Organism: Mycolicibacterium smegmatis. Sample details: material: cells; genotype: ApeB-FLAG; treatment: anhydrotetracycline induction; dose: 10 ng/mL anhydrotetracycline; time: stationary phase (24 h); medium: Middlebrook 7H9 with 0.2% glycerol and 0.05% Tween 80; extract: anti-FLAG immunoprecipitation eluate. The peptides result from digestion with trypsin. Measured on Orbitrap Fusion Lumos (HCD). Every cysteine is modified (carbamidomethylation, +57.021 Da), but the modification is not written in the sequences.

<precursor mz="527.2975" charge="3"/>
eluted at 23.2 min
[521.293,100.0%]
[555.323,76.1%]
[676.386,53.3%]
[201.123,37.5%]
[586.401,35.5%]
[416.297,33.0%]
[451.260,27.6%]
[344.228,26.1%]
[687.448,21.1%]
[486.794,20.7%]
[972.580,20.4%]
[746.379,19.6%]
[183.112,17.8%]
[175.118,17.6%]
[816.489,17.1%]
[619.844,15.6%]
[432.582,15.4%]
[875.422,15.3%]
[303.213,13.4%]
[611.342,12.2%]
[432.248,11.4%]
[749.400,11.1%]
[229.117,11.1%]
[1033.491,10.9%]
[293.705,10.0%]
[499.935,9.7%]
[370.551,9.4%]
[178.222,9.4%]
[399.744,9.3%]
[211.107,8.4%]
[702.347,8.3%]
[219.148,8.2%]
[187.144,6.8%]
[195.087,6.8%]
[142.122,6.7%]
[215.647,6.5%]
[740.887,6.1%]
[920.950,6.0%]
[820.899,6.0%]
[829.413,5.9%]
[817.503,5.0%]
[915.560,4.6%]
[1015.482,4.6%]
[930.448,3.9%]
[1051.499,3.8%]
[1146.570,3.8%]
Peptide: EVLEHGVETGIIKR
Probability: 0.99
Modifications: none; Theoretical neutral mass: 1578.8730 Da; Share of listed intensity explained: 78%; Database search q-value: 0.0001; Species: Mycolicibacterium smegmatis; Observed mass: 1578.871 Da
Annotation:
- 175.118: y1
- 195.087: internal HG
- 201.123: a2
- 211.107: b2-H2O
- 229.117: b2
- 293.705: y5²⁺
- 303.213: y2
- 344.228: y6²⁺
- 399.744: y7-H2O²⁺
- 416.297: y3
- 451.260: y12³⁺
- 486.794: y9²⁺
- 521.293: precursor-H2O³⁺
- 555.323: y10²⁺
- 586.401: y5
- 619.844: y11²⁺
- 676.386: y12²⁺
- 687.448: y6
- 746.379: b7-H2O
- 816.489: y7
- 875.422: b8-H2O
- 915.560: y8
- 972.580: y9
- 1033.491: b10-H2O
- 1051.499: b10
- 1146.570: b11-H2O